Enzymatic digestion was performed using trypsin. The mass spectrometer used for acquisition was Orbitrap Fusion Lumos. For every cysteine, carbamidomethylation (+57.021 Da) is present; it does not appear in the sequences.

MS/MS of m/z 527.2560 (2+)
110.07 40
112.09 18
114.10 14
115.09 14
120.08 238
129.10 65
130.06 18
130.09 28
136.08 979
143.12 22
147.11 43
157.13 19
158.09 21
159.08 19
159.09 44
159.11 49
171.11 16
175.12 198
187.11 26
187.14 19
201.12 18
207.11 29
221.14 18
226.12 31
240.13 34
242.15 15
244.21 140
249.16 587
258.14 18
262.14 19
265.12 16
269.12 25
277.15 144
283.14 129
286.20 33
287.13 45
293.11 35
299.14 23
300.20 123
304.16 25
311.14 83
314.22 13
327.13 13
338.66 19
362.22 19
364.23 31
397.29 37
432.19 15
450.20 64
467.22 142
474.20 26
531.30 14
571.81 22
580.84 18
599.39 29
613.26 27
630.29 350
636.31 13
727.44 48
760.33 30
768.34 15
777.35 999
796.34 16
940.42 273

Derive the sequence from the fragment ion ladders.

The precursor is at m/z 527.2560, its charge is 2+, and its neutral mass is 1052.497 Da.

We read the y series from the C-terminus, starting from water plus a proton (19.018):
y1 175.12: +156.10 = R
y2 304.16: +129.04 = E
y3 467.22: +163.06 = Y
y4 630.29: +163.07 = Y
y5 777.35: +147.06 = F
y6 940.42: +163.07 = Y
Spacing between the final y ion and MH+: 113.08 = L/I

Sequence matched: LYFYYER (theoretical mass 1052.497 Da). The masses do not tell L from I, so that choice is not read from the ladders.

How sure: 0.99
Interpreted peaks: y5 at 777.35, Imm-Y at 136.08, a2 at 249.16, y4 at 630.29, y6 at 940.42, Imm-F at 120.08, y1 at 175.12, b2 at 277.15, y3 at 467.22, internal YF-CO at 283.14, internal YF at 311.14, y3-NH3 at 450.20, y2-NH3 at 287.13, internal YE at 293.11, y5-NH3 at 760.33, y4-NH3 at 613.26, internal YFY at 474.20, y2 at 304.16, internal YY-CO at 299.14, y1-NH3 at 158.09, Imm-R-NH3 at 112.09, internal YE-CO at 265.12, internal YY at 327.13